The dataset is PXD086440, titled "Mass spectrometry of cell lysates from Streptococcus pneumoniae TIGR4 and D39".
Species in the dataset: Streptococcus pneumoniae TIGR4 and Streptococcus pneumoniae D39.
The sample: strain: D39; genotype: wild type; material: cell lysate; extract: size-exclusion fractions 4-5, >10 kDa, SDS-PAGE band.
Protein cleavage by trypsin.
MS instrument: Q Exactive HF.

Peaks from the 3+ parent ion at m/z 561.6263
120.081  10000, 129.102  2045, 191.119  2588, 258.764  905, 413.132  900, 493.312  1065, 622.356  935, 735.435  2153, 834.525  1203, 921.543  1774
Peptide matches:
1. FAEEDGLSVLEAFKK [fairly confident, 90%]
Elemental formula: C77H119N17O25
Precursor mass error: +0.5 ppm
Matched intensity: 87%
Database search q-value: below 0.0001
Protein match: Glutamine--fructose-6-phosphate aminotransferase [isomerizing] (glmS, Q8DRA8)
Location: 133-147
Observed mass: 1681.857 Da
Order not shown by the fragments: F1-L7, S8-V9, A12-K15
Fragment annotation:
y4: 493.312
y5: 622.356
y6: 735.435
y8: 921.543
y1-H2O: 129.102
a2: 191.119
Imm-F: 120.081